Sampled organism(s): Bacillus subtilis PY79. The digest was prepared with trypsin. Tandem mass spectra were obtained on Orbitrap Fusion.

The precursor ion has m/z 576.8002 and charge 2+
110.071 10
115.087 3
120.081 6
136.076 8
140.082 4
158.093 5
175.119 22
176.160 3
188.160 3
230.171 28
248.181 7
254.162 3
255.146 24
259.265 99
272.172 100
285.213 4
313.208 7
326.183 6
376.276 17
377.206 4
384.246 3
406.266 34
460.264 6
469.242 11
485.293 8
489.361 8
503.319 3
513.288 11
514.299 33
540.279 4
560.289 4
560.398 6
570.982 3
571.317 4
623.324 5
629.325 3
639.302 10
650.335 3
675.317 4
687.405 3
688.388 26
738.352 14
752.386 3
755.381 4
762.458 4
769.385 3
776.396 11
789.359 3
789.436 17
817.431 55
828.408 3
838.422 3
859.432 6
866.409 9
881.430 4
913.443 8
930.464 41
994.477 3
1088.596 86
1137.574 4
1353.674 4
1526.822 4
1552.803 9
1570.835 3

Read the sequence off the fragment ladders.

The uncharged mass of the precursor at m/z 576.8002 (2+) is 1151.586 Da.

The y series is read from the C-terminus and starts from water plus a proton (19.018):
y1 175.119: +156.101 = R
y2 272.172: +97.053 = P
y4 514.299: +242.127 = perhaps E + L/I (order unknown)
y5 629.325: +115.026 = D
y6 776.396: +147.071 = F
Subtract the last y ion from the whole peptide (MH+): 376.20 = M(+15.99) with the terminal +229.16

Start at 1.007 (a proton) and follow the b series from the N-terminus:
b1 377.206: +376.199 = M(+15.99) with the terminal +229.16
b3 639.302: +262.096 = perhaps D + F, or M + M (order unknown)
b4 752.386: +113.084 = L/I
b5 881.430: +129.044 = E
Between the last b ion and the whole peptide (MH+ - H2O): 253.15 = perhaps P + R (order unknown)

The assignment is (tmt)-M(ox)FDIEPR, and calculation gives its mass as 1151.585 Da. The steps do not tell L from I, so the letters chosen there are not shown by the ladders.

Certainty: 99%
Explained peaks:
- y2, 272.172
- b5-CH4SO, 817.431
- y4, 514.299
- whole tag, 230.171
- b4-CH4SO, 688.388
- y2-NH3, 255.146
- y1, 175.119
- y6, 776.396
- b3, 639.302
- Imm-F, 120.081
- y1-NH3, 158.093
- b5, 881.430
- b1, 377.206
- b4, 752.386
- y2-H2O, 254.162
- y5, 629.325
Probable co-eluting peptide: (tmt)-TEYDQVSDALK(tmt), 3+, precursor 576.31. Ions: y1 376.276, b2 460.264, y2 489.361, y3 560.398, b3 623.324, b4 738.352, y5 762.458, b5 866.409